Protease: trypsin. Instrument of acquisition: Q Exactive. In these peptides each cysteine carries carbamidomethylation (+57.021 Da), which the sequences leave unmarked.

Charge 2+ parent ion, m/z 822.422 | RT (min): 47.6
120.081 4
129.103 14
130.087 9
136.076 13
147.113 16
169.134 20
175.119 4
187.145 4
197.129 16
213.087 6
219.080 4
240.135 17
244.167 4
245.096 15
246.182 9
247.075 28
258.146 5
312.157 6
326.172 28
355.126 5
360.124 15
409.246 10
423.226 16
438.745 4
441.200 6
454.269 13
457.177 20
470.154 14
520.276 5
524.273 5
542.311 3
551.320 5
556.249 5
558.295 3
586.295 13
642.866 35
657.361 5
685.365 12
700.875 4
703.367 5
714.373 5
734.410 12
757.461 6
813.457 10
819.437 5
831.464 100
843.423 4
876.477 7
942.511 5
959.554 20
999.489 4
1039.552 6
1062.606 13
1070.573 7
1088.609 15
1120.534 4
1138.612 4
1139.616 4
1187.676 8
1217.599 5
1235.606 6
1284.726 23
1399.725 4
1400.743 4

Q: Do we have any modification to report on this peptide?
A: Yes, the peptide bears acetylation on the N-terminus.

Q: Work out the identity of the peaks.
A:
147.113 y1 +K
246.182 y2 +V
409.246 y3 +Y
524.273 y4 +D
734.410 y6 +PL
831.464 y7 +P
959.554 y8 +K
1088.609 y9 +E
1187.676 y10 +V
1284.726 y11 +P
642.866 y11++
245.096 b2 +(ac)-AM
360.124 b3 +D
457.177 b4 +P
556.249 b5 +V
1235.606 b11
129.103 y1-H2O
130.087 y1-NH3
813.457 y7-H2O
1217.599 b11-H2O
169.134 internal PV-CO
197.129 internal PV
213.087 internal DP
219.080 internal MD-CO
240.135 internal EK-H2O
247.075 internal MD
258.146 internal EK
312.157 internal DPV
326.172 internal PVE
423.226 internal PPLD
441.200 internal DPVE
454.269 internal PVEK
551.320 internal PVEKP
136.076 immonium Y

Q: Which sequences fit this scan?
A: (ac)-AMDPVEKPPLDYVK (almost certain, 99%)

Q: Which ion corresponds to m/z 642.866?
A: You are looking at y11++ at m/z 642.866, which corresponds to the last 11 residues (PVEKPPLDYVK), charge 2+.